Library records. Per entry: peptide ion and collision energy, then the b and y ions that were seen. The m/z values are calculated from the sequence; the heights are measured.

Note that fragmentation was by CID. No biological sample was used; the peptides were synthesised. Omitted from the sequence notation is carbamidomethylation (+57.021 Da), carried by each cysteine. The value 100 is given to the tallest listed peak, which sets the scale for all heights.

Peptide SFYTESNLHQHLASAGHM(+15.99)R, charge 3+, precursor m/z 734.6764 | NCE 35
230.110 1 y3^2
235.108 4 b2
258.621 1 y4^2
294.140 1 y5^2
322.154 2 y2
337.656 2 y6^2
373.174 3 y7^2
398.171 4 b3
459.213 4 y3
498.246 4 y9^2
499.219 7 b4
516.235 10 y4
540.243 2 b9^2
562.275 6 y10^2
587.272 9 y5
604.273 2 b10^2
628.261 5 b5
630.804 26 y11^2
672.802 21 b11^2
674.304 28 y6
687.346 12 y12^2
715.293 5 b6
729.344 2 b12^2
744.368 3 y13^2
745.341 14 y7
764.863 16 b13^2
787.884 43 y14^2
808.379 3 b14^2
829.336 1 b7
843.897 10 b15^2
852.405 40 y15^2
858.425 8 y8
872.408 7 b16^2
902.929 88 y16^2
940.937 4 b17^2
942.420 4 b8
984.461 100 y17^2
995.484 5 y9
1014.455 6 b18^2
1057.995 1 y18^2
1079.479 5 b9
1123.542 1 y10
1207.538 4 b10
1260.601 1 y11
1344.597 2 b11
1528.718 1 b13

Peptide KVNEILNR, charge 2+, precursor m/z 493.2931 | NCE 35
175.119 4 y1
228.171 5 b2
236.132 1 b4^2
258.169 1 y4^2
289.162 6 y2
322.690 1 y5^2
342.214 2 b3
349.216 1 b6^2
379.711 1 y6^2
402.246 22 y3
406.237 1 b7^2
429.246 1 y7^2
471.256 9 b4
515.330 27 y4
584.340 6 b5
644.373 16 y5
697.424 4 b6
758.416 100 y6
811.467 3 b7
857.484 67 y7

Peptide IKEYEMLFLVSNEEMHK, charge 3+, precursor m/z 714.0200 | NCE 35
208.110 1 y3^2
242.186 5 b2
284.172 3 y2
332.171 2 b5^2
337.152 1 y5^2
371.229 5 b3
394.174 1 y6^2
415.212 3 y3
437.690 5 y7^2
454.233 3 b7^2
487.224 6 y8^2
527.768 5 b8^2
534.292 4 b4
543.766 10 y9^2
544.255 10 y4
584.310 8 b9^2
617.300 8 y10^2
633.844 5 b10^2
663.335 7 b5
673.297 9 y5
677.360 8 b11^2
734.381 1 b12^2
739.363 3 y12^2
787.340 11 y6
794.375 5 b6
798.903 1 b13^2
803.884 4 y13^2
863.424 3 b14^2
874.372 32 y7
885.415 26 y14^2
907.459 7 b7
928.944 3 b15^2
949.937 100 y15^2
973.441 13 y8
997.474 11 b16^2
1013.984 4 y16^2
1054.528 11 b8
1086.525 6 y9
1167.612 6 b9
1233.593 4 y10
1266.680 2 b10
1346.677 1 y11
1353.712 1 b11
1467.755 1 b12
1477.718 1 y12
1725.840 1 b14
1769.824 1 y14
1856.881 1 b15